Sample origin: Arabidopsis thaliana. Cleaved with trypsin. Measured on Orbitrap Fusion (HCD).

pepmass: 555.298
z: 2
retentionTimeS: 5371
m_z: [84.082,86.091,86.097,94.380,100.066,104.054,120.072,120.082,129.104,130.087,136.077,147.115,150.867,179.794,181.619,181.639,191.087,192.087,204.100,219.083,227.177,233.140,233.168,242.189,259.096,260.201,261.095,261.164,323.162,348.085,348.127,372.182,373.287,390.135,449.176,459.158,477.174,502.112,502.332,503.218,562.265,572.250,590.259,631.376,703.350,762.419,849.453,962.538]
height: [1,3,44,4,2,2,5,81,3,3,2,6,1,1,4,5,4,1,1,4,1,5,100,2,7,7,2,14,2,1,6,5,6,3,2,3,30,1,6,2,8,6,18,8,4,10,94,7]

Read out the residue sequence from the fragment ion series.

In neutral form, the 2+ precursor at m/z 555.298 has a mass of 1108.581 Da.

In the y series, reading runs from the C-terminus and begins at water plus a proton (19.018):
y1 147.115: +128.097 = K
y2 260.201: +113.086 = L/I
y3 373.287: +113.086 = L/I
y4 502.332: +129.045 = E
y5 631.376: +129.044 = E
y6 762.419: +131.043 = M
y7 849.453: +87.034 = S
y8 962.538: +113.085 = L/I
Delta (MH+ - last y): 147.05 = F

The peptide in the match is FISMEEIIK, at 1108.584 Da by calculation. The ladders do not distinguish L from I.

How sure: secure
Assigned peaks:
- a2, 233.168
- y7, 849.453
- imm F, 120.082
- imm L/I, 86.097
- internal-SMEE, 477.174
- b2, 261.164
- y6, 762.419
- y5, 631.376
- y8, 962.538
- y2, 260.201
- internal-EE, 259.096
- y3, 373.287
- y4, 502.332
- internal-SME, 348.127
- y1, 147.115
- internal-EEI, 372.182
- internal-SM-28, 191.087
- internal-SM, 219.083
- y1-18, 129.104
- y1-17, 130.087
- internal-ME, 261.095
- y2-18, 242.189
- imm M, 104.054
- internal-II, 227.177
- imm K-17, 84.082